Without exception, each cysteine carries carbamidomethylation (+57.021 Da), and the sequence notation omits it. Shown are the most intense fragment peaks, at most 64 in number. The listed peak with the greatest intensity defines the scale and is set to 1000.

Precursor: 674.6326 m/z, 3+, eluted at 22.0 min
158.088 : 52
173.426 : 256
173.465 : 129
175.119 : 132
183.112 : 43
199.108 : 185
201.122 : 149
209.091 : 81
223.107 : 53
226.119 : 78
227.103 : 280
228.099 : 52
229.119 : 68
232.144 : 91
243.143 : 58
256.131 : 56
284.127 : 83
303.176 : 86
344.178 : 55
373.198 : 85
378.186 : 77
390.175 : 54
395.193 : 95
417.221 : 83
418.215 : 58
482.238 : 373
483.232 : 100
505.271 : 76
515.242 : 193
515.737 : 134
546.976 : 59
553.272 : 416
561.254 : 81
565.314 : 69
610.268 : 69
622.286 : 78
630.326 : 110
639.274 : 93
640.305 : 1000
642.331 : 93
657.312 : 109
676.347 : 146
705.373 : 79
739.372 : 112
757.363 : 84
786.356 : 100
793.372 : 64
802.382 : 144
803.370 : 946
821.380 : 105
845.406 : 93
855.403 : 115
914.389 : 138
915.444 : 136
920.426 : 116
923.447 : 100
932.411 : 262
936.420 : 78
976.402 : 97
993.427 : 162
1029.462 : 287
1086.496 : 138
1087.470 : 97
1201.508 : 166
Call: NKTESNFN[Deamidated]GPEYSASYGR (prob. 95%)
Formula: C86H124N24O33 | Calculated monoisotopic mass: 2020.8763 Da | Precursor error: -0.1 ppm | Bonds covered: 11 of 17 | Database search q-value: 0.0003 | Protein match: Outer membrane autotransporter barrel domain protein (HMPREF0397_1639, D5REK4) | Taxon: Fusobacterium nucleatum | Observed mass: 2020.876 Da
Peak assignments:
640.305,y6
803.370,y7
553.272,y5
482.238,y4
1029.462,y9
227.103,internal PE
932.411,y8
515.242,y9++
199.108,internal PE-CO
1201.508,y11
993.427,b9
914.389,y8-H2O
1086.496,y10
175.119,y1
821.380,b7
786.356,y7-NH3
976.402,b9-NH3
232.144,y2
284.127,internal GPE
209.091,internal PE-H2O
226.119,b2-NH3
622.286,y6-H2O
936.420,b8
610.268,b11++
243.143,b2

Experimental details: The sample comes from Fusobacterium nucleatum subsp. nucleatum ATCC 23726. Sample details: strain: ATCC 23726. For digestion, trypsin was used. Fragment spectra were generated by HCD and measured on Orbitrap Fusion.